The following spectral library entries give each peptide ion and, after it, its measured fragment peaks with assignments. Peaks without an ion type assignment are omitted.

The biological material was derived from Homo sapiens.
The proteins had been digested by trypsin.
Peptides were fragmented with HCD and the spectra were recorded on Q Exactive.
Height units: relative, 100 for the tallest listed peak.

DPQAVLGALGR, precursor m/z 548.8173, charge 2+
84.046 : 12 Imm-Q-17
86.097 : 100 Imm-L/I
101.072 : 25 Imm-Q
175.121 : 14 y1
185.095 : 10 a2
213.089 : 5 b2
232.143 : 4 y2
341.149 : 6 b3
412.185 : 12 b4
473.289 : 19 y5
511.253 : 6 b5
586.372 : 24 y6
685.447 : 17 y7
756.482 : 19 y8
884.539 : 9 y9
Confidence in the match: almost certain

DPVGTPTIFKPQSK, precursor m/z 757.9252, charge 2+
120.082 : 46 Imm-F
129.104 : 100 y1-18
130.087 : 25 y1-17
147.116 : 53 y1
213.087 : 28 b2
312.157 : 21 b3
369.181 : 21 b4
459.262 : 48 y4
470.232 : 42 b5
587.346 : 25 y5
676.350 : 28 b13-17^2
1045.620 : 78 y9
Confidence in the match: almost certain

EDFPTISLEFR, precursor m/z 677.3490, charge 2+
102.056 : 30 a1
120.082 : 100 Imm-F
175.120 : 25 y1
227.068 : 11 b2-18
245.081 : 39 b2
322.192 : 13 y2
481.777 : 20 y8^2
564.314 : 34 y4
651.349 : 44 y5
764.428 : 19 y6
865.500 : 28 y7
962.545 : 57 y8
Confidence in the match: almost certain